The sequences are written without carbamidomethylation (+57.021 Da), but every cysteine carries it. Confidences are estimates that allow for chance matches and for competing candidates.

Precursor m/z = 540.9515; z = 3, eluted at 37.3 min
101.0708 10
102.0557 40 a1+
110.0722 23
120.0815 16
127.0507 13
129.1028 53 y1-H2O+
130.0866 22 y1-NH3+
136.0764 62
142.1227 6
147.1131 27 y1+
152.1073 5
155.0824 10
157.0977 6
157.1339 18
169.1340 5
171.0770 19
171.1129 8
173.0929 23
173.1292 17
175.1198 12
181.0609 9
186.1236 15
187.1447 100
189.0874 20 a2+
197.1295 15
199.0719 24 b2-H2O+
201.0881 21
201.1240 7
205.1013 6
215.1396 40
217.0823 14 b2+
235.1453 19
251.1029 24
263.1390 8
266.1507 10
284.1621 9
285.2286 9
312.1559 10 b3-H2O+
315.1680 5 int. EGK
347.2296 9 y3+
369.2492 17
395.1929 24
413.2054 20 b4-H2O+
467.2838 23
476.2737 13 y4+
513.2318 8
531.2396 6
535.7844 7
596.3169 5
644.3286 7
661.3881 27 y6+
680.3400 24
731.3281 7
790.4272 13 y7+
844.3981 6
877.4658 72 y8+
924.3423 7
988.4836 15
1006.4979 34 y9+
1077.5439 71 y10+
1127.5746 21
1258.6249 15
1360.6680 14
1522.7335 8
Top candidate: ESLTLAESEGKELSK (very strong, 99%)
Modified residues: none | Elemental formula: C68H117N17O28 | Error: +4.5 ppm | Backbone bonds with an ion: 9 of 14 | Protein: Uncharacterized protein (HMPREF9195_00378, A0AA87NVM0) | Position in protein: 18-32

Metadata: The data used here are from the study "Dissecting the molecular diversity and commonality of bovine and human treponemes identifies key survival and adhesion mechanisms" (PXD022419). Conditions of this sample: organism: Treponema sp. T19; material: cell pellet. Cleaved with trypsin. Recorded on Q Exactive.